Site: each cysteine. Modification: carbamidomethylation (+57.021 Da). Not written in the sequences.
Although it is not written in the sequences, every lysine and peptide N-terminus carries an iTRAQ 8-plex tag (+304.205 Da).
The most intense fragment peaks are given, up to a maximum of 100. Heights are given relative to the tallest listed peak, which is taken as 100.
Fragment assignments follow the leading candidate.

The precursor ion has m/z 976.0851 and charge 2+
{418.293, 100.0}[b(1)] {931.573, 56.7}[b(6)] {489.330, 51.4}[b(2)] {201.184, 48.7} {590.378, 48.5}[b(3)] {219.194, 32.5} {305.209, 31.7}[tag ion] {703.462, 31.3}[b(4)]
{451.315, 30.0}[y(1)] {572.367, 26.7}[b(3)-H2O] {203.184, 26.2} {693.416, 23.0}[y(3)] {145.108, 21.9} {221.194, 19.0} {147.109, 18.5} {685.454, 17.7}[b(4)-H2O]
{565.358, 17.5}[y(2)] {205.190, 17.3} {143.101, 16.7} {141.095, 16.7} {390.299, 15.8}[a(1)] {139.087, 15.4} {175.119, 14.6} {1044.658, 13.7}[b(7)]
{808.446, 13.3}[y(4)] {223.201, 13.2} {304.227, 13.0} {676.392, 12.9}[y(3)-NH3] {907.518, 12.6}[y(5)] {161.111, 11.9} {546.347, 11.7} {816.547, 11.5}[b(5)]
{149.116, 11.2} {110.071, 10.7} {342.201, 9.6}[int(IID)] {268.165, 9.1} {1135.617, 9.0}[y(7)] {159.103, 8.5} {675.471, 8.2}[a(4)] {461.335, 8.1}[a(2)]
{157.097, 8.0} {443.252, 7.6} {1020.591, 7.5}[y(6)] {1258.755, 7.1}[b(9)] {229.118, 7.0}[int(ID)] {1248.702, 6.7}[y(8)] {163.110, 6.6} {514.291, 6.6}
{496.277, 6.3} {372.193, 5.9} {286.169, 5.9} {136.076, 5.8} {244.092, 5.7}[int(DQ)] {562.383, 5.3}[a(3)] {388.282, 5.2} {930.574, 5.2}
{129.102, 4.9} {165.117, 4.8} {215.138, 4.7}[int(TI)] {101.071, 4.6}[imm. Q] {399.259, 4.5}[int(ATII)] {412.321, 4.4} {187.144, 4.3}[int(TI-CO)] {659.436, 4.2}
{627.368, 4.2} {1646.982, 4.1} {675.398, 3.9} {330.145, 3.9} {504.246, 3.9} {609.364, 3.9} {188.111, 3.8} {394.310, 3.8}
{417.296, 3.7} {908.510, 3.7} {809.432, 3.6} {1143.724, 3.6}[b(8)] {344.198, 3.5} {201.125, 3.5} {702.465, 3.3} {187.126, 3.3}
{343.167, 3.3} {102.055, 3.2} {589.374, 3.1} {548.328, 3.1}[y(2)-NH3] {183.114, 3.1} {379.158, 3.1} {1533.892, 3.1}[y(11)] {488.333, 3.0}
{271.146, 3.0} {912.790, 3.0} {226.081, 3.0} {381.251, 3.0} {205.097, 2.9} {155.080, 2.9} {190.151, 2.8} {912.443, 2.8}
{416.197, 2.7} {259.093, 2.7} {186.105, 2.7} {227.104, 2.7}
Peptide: LATIIDIVDQNK, confident
Molecular formula: C73[13C]14H151N21[15N]2O26; Precursor error: -2.8 ppm; Matched intensity: 54%; Bond coverage: 11 of 11; Observed mass: 1950.156 Da

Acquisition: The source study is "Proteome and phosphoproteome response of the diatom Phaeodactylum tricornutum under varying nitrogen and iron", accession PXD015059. Biological source: Phaeodactylum tricornutum. Experimental condition: material: cells. Cleaved with trypsin. The experiment used LTQ Orbitrap Velos as its mass spectrometer.